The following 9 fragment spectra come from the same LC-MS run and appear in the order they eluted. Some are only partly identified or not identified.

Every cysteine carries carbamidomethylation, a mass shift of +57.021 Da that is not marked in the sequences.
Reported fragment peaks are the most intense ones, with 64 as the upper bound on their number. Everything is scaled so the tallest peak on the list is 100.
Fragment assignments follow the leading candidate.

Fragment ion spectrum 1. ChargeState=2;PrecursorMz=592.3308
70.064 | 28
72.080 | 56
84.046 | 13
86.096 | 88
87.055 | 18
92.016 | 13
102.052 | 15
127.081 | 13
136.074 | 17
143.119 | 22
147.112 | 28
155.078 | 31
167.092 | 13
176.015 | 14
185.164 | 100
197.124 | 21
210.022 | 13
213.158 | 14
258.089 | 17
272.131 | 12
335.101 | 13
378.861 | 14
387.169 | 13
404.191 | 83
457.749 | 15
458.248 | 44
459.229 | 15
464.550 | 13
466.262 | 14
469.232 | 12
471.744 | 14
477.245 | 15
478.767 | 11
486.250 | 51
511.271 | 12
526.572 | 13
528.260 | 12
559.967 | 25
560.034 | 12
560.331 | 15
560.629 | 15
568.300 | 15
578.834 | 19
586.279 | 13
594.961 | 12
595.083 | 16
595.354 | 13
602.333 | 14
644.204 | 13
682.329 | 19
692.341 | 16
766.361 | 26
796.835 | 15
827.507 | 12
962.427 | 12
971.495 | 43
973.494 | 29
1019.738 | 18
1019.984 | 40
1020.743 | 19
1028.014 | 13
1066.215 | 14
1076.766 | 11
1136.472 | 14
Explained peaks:
* 70.064 = imm(P)
* 72.080 = imm(V)
* 86.096 = imm(L/I)
* 147.112 = y1
* 185.164 = a2
* 213.158 = b2
* 387.169 = y3-NH3
* 404.191 = y3
* 477.245 = y10-H2O 2+
* 486.250 = y10 2+
* 602.333 = y5
* 971.495 = y10
Shortlist: {"IVGPSGAVVPCK": "90%"}
PTMs: only the fixed ones | Theoretical neutral mass: 1182.6431 Da | Explained intensity: 38%

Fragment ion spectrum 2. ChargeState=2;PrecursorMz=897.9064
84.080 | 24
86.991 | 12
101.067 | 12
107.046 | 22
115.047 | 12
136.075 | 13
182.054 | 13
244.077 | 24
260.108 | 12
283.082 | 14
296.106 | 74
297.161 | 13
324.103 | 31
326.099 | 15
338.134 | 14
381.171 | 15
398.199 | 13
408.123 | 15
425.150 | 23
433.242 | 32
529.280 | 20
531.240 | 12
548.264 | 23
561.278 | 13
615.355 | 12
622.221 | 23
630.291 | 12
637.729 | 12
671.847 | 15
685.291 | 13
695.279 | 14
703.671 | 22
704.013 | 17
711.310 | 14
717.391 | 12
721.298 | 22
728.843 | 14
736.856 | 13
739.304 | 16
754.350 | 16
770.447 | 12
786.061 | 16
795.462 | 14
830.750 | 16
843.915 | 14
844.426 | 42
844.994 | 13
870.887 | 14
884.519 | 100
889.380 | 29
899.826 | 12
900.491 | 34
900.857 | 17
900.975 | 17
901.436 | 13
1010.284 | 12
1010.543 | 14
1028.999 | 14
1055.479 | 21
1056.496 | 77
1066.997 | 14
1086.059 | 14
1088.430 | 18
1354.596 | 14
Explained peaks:
* 84.080 = imm(K-NH3)
* 136.075 = imm(Y)
* 296.106 = a2
* 324.103 = b2
* 425.150 = b3
* 433.242 = y4
* 531.240 = y5-NH3
* 548.264 = y5
* 622.221 = b5-H2O
* 711.310 = a6
* 721.298 = b6-H2O
* 739.304 = b6
* 889.380 = precursor-NH3 2+
* 1056.496 = y9
Shortlist: {"CYTNTVPFTYDGQTK": "90%"}
PTMs: only the fixed ones | Theoretical neutral mass: 1793.7931 Da | Explained intensity: 32%

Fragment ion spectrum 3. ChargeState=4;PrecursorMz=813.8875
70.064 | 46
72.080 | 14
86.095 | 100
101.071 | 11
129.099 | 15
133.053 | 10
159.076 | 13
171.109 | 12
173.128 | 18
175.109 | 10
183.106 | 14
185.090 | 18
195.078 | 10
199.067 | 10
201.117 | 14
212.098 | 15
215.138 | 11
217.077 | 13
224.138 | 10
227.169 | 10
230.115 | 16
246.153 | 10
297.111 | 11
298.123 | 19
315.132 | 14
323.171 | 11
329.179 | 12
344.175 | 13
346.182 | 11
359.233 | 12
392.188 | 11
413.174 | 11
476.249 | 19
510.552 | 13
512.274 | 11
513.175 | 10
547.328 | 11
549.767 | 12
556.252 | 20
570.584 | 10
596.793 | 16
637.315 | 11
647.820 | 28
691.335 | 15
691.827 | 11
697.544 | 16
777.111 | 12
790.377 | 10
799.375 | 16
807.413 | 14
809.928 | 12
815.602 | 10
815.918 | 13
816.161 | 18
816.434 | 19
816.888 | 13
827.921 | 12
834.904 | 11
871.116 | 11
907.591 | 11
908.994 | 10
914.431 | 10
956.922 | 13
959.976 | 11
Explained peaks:
* 70.064 = imm(P)
* 86.095 = imm(L/I)
* 101.071 = imm(Q)
* 185.090 = a2
* 195.078 = b2-H2O
* 246.153 = y2
* 315.132 = internal-QDA
* 359.233 = y3
* 647.820 = y11 2+
* 691.335 = y12 2+
* 790.377 = y14-H2O 2+
* 799.375 = y14 2+
* 834.904 = y15 2+
Shortlist: {"DPQTTQELLTTLQDASESPGENCQHLLAR": "60%", "another sequence or form": "40%"}

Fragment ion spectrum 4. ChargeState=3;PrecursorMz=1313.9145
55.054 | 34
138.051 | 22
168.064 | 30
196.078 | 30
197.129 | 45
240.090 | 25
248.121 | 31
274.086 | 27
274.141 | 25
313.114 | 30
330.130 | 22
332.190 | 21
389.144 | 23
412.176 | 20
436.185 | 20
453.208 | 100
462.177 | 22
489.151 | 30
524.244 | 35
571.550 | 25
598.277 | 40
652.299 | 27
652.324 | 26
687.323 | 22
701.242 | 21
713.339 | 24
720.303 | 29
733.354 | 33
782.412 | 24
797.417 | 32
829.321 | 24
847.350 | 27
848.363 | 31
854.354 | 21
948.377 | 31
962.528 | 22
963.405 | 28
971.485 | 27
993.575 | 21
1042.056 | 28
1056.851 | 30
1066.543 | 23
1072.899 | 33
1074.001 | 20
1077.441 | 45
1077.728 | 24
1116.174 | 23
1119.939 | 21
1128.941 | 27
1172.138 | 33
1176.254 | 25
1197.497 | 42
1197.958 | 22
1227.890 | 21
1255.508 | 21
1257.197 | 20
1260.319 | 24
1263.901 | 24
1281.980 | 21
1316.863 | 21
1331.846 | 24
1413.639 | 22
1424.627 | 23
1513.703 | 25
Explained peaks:
* 274.141 = internal-TAT
* 389.144 = b3
* 436.185 = y3-NH3
* 453.208 = y3
* 524.244 = y4
* 687.323 = y5
* 829.321 = y6-H2O
* 847.350 = b7
* 948.377 = y7
* 1077.441 = y8
* 1119.939 = y18 2+
* 1197.497 = y20-NH3 2+
* 1255.508 = y21 2+
* 1413.639 = b12-NH3
* 1424.627 = y24-NH3 2+
Shortlist: {"CDLTEVELDNQIVTATQSNLCDDDIETCYAYDR": "90%"}
PTMs: only the fixed ones | Theoretical neutral mass: 3938.6768 Da | Explained intensity: 27%

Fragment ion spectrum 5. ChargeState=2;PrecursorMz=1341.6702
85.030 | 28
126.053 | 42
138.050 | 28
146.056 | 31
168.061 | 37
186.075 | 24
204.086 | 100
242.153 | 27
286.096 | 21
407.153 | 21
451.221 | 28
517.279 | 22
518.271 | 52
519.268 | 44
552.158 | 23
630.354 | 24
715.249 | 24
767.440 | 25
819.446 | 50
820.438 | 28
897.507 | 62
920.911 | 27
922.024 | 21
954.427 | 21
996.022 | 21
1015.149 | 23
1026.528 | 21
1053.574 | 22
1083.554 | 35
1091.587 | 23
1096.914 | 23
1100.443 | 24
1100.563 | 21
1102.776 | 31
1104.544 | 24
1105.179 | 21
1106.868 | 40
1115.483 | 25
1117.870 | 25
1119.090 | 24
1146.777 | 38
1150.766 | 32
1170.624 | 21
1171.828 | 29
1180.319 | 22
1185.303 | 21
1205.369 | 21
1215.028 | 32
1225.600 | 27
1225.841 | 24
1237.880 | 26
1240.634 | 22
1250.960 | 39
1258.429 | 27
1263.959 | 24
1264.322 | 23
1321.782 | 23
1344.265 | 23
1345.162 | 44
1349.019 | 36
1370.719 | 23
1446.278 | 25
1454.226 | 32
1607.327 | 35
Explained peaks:
* 517.279 = y5
* 630.354 = y6
* 897.507 = y9
* 1170.624 = y11
* 1370.719 = y13
Shortlist: {"ELDLGSNGLGDAGIAELCPGLLSPASR": "60%", "another sequence or form": "40%"}

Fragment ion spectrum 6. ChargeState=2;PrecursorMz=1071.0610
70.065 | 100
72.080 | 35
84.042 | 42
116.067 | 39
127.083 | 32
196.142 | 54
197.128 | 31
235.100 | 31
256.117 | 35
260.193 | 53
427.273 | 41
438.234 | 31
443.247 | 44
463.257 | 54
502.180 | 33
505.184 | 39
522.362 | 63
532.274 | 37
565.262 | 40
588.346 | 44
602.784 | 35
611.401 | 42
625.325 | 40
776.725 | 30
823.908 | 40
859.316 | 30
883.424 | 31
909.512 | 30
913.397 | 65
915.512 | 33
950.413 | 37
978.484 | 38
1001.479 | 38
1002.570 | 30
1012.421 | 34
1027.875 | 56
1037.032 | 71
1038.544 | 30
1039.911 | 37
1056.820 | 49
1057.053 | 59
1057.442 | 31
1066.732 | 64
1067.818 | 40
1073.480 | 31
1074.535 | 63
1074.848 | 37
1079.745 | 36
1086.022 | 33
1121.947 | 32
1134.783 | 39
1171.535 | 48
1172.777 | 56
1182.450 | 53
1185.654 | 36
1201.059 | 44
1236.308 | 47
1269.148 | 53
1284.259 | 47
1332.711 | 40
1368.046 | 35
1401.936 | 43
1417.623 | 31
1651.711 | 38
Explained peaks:
* 72.080 = imm(V)
* 260.193 = y2
* 522.362 = b5-H2O
* 611.401 = b6
* 625.325 = y5
* 1002.570 = b9
Shortlist: {"LLTIVADLYEQEQYSDLK": "60%", "another sequence or form": "40%"}

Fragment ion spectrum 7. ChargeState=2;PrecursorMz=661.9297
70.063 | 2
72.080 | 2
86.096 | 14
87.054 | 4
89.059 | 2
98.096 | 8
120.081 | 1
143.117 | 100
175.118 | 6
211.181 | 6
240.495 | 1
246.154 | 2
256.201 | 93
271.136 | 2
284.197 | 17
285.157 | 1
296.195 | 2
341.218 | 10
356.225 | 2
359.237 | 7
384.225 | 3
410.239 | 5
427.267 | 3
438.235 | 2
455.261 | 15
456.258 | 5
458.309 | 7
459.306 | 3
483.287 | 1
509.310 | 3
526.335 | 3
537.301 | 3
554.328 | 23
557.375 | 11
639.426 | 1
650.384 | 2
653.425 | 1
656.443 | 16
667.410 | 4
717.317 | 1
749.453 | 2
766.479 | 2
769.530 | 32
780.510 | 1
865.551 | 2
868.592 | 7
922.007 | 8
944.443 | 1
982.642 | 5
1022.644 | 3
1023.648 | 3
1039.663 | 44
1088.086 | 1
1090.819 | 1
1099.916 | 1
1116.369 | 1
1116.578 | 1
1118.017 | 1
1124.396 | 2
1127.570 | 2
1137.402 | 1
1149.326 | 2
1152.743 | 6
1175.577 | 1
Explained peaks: none
Shortlist: unknown

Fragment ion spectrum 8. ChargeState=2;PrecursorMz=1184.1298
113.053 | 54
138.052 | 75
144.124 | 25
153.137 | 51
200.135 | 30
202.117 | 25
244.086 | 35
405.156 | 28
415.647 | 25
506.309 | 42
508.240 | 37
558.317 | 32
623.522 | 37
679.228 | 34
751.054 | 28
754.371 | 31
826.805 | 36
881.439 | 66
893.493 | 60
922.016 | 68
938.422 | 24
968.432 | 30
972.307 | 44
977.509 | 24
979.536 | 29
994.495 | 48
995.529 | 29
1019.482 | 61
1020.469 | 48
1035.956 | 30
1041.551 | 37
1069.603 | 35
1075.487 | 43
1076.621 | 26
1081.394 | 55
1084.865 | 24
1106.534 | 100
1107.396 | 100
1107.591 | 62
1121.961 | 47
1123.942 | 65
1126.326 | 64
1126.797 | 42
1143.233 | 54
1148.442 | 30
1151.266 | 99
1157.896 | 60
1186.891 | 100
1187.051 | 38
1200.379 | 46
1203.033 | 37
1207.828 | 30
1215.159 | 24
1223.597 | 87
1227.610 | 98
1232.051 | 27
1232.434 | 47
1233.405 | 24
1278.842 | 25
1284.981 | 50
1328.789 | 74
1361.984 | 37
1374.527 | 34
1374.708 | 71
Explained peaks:
* 881.439 = b7
* 977.509 = b8-NH3
* 979.536 = y17-H2O 2+
Shortlist: {"DYLNLYVIPTLLEGLTELCK": "60%", "GVMLGGCGDKSIRFRPTLVFR picked at isotope +1": "10%", "another sequence or form": "30%"}
More than one peptide fits the precursor and some of the fragments.

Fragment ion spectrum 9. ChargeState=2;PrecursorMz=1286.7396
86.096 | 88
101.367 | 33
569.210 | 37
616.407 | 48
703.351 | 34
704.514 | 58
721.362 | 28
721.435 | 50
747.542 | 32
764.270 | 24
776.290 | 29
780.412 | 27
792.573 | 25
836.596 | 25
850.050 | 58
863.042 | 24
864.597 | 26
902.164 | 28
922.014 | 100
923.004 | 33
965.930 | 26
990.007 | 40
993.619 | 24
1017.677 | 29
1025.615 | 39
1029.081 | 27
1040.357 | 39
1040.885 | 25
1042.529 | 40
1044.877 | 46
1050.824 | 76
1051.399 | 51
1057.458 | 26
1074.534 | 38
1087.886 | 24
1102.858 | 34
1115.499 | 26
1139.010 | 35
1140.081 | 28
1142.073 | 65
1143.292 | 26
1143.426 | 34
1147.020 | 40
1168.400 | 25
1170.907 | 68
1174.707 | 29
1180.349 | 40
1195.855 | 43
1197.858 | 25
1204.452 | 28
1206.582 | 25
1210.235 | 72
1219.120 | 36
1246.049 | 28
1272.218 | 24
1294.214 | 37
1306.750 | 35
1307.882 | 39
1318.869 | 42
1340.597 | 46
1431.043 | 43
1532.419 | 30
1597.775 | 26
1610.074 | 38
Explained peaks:
* 86.096 = imm(L/I)
* 1025.615 = y18 2+
* 1174.707 = y21 2+
Shortlist: {"SHIQGINLVQAKKLVESLPQEIK": "40%", "another sequence or form": "60%"}

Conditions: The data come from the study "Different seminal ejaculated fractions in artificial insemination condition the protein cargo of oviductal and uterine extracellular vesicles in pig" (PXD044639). Sample origin: Sus scrofa domesticus. Sample conditions: strain: Large White x Landrace crossbred sows; time: day 6 after onset of estrus or insemination; method: Agilent 6550 Q-TOF, reversed-phase C18, positive ESI, auto MS/MS. Peptides were produced with trypsin as the protease. Fragmentation type: CID.